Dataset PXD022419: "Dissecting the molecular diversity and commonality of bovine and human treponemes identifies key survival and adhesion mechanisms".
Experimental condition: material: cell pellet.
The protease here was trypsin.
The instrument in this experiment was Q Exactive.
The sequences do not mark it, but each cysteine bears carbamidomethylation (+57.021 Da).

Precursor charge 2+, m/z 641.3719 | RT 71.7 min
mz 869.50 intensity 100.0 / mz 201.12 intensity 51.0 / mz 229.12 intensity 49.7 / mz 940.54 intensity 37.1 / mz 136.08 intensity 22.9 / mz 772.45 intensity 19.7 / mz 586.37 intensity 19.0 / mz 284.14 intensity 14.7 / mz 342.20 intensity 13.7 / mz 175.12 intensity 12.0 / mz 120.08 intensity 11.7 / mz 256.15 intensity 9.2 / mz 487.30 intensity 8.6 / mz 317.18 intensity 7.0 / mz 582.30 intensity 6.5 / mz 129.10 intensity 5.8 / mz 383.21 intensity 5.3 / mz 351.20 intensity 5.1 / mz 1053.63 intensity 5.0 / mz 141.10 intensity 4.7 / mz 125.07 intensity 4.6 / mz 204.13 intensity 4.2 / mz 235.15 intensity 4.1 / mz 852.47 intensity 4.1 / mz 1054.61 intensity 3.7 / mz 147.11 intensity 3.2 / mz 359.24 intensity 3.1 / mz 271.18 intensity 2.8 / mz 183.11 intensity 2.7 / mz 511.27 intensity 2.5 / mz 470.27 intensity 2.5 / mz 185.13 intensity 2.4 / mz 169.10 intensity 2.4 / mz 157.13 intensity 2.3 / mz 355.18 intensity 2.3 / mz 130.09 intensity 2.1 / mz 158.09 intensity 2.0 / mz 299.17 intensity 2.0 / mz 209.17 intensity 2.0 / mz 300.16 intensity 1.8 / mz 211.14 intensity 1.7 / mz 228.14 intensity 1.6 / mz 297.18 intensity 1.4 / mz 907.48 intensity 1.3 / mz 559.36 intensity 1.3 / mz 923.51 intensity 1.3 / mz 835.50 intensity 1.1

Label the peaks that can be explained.
141.10 [internal AP-CO], 157.13 [internal IA-CO], 158.09 [y1-NH3], 169.10 [internal AP], 175.12 [y1], 185.13 [internal IA], 201.12 [a2], 228.14 [internal VQ], 229.12 [b2], 256.15 [internal PW-CO], 271.18 [y2-NH3], 284.14 [internal PW], 299.17 [internal VQA], 342.20 [b3], 355.18 [internal APW], 359.24 [y3], 383.21 [internal PWV], 470.27 [y4-NH3], 487.30 [y4], 511.27 [internal PWVQ], 582.30 [internal PWVQA], 586.37 [y5], 772.45 [y6], 852.47 [y7-NH3], 869.50 [y7], 940.54 [y8], 1053.63 [y9]

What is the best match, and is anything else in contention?
DLIAPWVQAIR
Reliability: 99%